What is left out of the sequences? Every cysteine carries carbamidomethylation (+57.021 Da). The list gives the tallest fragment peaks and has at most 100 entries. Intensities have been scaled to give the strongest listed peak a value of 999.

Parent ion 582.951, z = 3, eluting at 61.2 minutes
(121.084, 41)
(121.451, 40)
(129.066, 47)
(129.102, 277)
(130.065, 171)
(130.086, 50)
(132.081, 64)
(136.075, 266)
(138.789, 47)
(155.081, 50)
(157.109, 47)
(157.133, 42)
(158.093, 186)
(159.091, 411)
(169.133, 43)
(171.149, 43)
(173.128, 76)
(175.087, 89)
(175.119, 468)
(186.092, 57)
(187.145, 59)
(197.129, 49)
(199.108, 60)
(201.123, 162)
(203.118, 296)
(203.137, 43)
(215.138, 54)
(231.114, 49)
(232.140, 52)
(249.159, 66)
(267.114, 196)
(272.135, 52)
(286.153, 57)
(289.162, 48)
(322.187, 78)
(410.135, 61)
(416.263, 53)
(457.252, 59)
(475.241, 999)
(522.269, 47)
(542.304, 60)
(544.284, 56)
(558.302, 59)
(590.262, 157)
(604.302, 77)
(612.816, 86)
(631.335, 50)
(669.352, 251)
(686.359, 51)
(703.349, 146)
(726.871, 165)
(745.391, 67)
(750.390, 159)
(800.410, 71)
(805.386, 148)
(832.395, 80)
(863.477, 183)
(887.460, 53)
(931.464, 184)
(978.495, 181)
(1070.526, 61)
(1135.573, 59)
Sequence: M(+15.99)FDIHRVEIDWGGR
Confidence in the match: 0.99
PTMs: oxidation on M1; Formula: C77H115N23O22S; Calculated mass: 1745.8308 Da; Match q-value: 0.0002
Annotation: 175.12 y1; 232.14 y2; 289.16 y3; 475.24 y4; 590.26 y5; 703.35 y6; 832.40 y7; 931.46 y8; 544.28 y9++; 612.82 y10++; 669.35 y11++; 726.87 y12++; 800.41 y13++; 410.14 b3; 157.11 y1-H2O; 158.09 y1-NH3; 272.14 y3-NH3; 1070.53 y9-NH3; 604.30 y10-NH3++; 231.11 b2-CH4SO; 267.11 a2; 159.09 W immonium

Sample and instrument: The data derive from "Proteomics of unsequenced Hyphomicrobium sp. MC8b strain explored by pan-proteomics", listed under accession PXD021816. Source organism: Hyphomicrobium sp. MC8b. Conditions of this sample: strain: MC8b; material: cells; medium: mineral minimal medium; time: exponential phase; genome: PRJEB40967. enzyme=trypsin. Spectrometer: Q Exactive HF.